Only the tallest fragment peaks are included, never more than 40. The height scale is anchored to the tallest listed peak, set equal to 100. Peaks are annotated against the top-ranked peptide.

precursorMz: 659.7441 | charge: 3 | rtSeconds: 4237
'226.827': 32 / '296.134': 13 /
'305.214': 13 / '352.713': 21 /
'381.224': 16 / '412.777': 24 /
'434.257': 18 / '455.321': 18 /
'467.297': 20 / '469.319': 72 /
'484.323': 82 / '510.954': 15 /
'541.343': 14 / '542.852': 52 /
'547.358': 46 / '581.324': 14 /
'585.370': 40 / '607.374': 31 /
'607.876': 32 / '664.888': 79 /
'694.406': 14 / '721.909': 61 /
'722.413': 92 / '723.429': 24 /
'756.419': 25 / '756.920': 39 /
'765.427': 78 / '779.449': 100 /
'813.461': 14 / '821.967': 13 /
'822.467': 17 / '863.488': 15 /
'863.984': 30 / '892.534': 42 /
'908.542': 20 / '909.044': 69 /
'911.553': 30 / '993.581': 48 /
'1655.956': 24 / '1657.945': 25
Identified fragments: 434.26 -> b1+, 581.32 -> b2+, 694.41 -> b3+, 541.34 -> y4-H2O++, 305.21 -> intact tag
Proposed peptide: [+304.2071]-EFLALSEK[+304.2071]K[+304.2071]
Conf.: 0.90
Modified residues: a TMTpro tag on the N-terminus, a TMTpro tag on K8 and a TMTpro tag on K9 | Formula: C73[13C]21H156N14[15N]6O24 | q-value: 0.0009 | Source protein: ATP synthase epsilon chain (atpC, Q6MGM8) | Measured neutral mass: 1976.210 Da
Likely co-fragmented peptide: [+304.2071]-SK[+304.2071]IFEDNSLTIGHTPLVR (4+), giving 484.32 -> y4+, 585.37 -> y5+, 779.45 -> y7+, 892.53 -> y8+, 993.58 -> y9+

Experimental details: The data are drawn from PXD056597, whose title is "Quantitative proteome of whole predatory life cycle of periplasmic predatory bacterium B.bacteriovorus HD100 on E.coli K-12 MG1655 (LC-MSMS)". Sample organism: Bdellovibrio bacteriovorus HD100. Sample conditions: strain: HD100 and K-12 MG1655; material: cell pellet; genotype: wild type; medium: Ca/HEPES buffer. Proteins were cut into peptides with trypsin. MS instrument: Orbitrap Fusion Lumos.